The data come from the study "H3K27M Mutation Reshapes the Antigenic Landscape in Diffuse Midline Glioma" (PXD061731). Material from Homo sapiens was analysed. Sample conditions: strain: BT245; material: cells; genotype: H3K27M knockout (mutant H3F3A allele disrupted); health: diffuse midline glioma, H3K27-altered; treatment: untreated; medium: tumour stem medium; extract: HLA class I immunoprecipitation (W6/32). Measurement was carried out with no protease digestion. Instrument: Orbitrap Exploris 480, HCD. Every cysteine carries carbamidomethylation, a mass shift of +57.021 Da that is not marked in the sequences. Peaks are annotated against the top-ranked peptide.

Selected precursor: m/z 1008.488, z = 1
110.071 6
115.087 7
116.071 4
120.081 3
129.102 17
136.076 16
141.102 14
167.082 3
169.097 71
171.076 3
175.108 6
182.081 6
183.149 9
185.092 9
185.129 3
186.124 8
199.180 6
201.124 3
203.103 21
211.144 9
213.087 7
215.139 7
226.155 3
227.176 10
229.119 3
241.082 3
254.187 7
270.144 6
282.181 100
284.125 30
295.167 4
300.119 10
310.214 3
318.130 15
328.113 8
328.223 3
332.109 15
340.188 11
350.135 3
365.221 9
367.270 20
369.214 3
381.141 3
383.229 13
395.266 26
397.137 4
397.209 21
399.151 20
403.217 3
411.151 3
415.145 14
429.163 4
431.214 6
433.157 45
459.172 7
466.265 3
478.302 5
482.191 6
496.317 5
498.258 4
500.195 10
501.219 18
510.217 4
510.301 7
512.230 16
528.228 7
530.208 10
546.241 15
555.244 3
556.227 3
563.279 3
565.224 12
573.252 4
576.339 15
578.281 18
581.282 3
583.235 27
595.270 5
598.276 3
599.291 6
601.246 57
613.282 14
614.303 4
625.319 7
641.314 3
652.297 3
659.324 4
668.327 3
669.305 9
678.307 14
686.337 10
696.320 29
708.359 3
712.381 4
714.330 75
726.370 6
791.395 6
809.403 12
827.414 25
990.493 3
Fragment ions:
- int PAL, 282.18
- b7, 714.33
- b6, 601.25
- b4, 433.16
- int DPA, 284.13
- b7-H2O, 696.32
- b6-H2O, 583.24
- int PALL, 395.27
- b8, 827.41
- int DPAL, 397.21
- b2, 203.10
- int DDPA, 399.15
- Y immonium, 136.08
- int TDD, 332.11
- b3, 318.13
- y5, 576.34
- b4-H2O, 415.15
- b8-H2O, 809.40
- a7, 686.34
- b5, 530.21
- int DDP, 328.11
- a2, 175.11
- y1, 182.08
- y2, 295.17
- a6, 573.25
- int TDDP, 429.16
Proposed peptide: TTDDPALLY
How sure: high
Modifications: none
Molecular formula: C45H69N9O17
Monoisotopic mass: 1007.4811 Da
Matched intensity: 52%
Bond coverage: 7 of 8
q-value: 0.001
Protein match: Membrane progestin receptor alpha (PAQR7, Q86WK9)
Position in protein: 232-240